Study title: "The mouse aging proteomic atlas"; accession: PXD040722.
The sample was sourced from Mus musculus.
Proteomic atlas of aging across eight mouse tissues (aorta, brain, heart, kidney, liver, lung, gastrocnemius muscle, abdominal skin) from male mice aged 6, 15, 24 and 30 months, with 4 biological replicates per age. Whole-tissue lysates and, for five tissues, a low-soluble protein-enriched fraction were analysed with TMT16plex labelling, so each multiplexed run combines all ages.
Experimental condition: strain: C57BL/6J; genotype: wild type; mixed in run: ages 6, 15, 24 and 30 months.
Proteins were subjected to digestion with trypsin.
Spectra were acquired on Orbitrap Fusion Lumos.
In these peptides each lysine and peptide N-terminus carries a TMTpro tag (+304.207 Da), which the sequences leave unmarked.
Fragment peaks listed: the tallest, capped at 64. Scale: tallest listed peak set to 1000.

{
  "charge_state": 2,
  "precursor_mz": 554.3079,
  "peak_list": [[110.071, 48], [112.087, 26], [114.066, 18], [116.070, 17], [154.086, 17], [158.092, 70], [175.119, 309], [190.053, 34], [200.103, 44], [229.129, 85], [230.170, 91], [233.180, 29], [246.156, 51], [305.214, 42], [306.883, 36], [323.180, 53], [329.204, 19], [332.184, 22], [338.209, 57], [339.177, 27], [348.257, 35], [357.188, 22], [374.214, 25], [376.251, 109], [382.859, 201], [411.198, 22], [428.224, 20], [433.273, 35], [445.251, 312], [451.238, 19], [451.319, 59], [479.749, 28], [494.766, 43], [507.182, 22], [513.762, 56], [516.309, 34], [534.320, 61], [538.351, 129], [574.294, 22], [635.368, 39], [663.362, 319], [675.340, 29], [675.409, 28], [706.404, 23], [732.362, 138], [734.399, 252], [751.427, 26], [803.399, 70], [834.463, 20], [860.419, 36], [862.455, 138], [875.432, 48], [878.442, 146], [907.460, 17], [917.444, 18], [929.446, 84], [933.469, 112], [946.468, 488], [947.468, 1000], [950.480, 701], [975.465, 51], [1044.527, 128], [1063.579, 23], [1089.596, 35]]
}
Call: AGTEAQAR, 0.99
Modified residues: only the fixed ones | Molecular formula: C39[13C]7H79N13[15N]2O16 | Error: +0.7 ppm | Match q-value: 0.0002 | Source protein: Plasmalemma vesicle-associated protein (Plvap, Q91VC4) | Order not fixed by the main ion series: none
Ion assignments: y1 at 175.119, y2 at 246.156, y3 at 374.214, y4 at 445.251, y5 at 574.294, y6 at 675.340, y7 at 732.362, b1 at 376.251, b2 at 433.273, b3 at 534.320, b4 at 663.362, b5 at 734.399, b6 at 862.455, y1-NH3 at 158.092, y2-NH3 at 229.129, y3-NH3 at 357.188, y4-NH3 at 428.224, b3-H2O at 516.309, a1 at 348.257, a4 at 635.368, a5 at 706.404, a6 at 834.463, imm R-NH3 at 112.087, whole tag at 305.214